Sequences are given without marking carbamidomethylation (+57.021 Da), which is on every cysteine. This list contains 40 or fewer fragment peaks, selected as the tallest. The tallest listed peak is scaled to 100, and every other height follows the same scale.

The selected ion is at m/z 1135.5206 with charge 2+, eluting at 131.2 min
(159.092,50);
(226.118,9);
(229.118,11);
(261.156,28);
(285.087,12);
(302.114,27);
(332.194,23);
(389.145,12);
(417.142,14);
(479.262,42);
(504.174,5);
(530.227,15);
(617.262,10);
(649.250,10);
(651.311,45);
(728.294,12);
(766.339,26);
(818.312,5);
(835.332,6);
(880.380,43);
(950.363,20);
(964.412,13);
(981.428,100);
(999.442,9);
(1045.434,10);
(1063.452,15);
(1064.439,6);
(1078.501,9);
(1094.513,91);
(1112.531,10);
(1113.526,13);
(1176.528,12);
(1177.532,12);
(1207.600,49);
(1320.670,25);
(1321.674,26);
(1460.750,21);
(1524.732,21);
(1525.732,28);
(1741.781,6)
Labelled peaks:
261.156 → y2 +NK
332.194 → y3 +A
479.262 → y4 +F
651.311 → y6 +GD
766.339 → y7 +D
880.380 → y8 +N
981.428 → y9 +T
1094.513 → y10 +L
1207.600 → y11 +L
1320.670 → y12 +L
1524.732 → y14 +GM[+15.9949]
229.118 → b2 +LD
530.227 → b4 +WD
617.262 → b5 +S
950.363 → b8 +EGM[+15.9949]
1063.452 → b9 +L
1176.528 → b10 +L
964.412 → y9-NH3
1460.750 → y14-CH4SO
728.294 → b6-H2O
999.442 → b9-CH4SO
1045.434 → b9-H2O
1112.531 → b10-CH4SO
302.114 → internal-DW
389.145 → internal-WDS
417.142 → internal-DWD
504.174 → internal-DWDS
159.092 → imm. W
1113.526 → b10-CH4SO 13C
1177.532 → b10 13C
1321.674 → y12 13C
1525.732 → y14 13C
Hits:
* LDWDSEGM[+15.9949]LLLTNDGDFANK (85%)
* LDWDSEGM[+15.9949]LILTNDGDFANK (10%)
Mass alone cannot separate the I and L versions.
Mods: oxidation on M8 | Elemental formula: C98H148N24O36S | Calculated mass: 2269.0209 Da | Error: +2.5 ppm | Bond coverage: 14 of 19 | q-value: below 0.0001 | Precursor neutral mass: 2269.027 Da

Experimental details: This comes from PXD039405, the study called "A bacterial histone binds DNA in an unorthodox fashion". Conditions of this sample: organism: Bdellovibrio bacteriovorus; material: cells; extract: whole cell extract; method: Q Exactive, HCD, 120 min gradient. Proteins were cut into peptides with trypsin. Fragmented using HCD.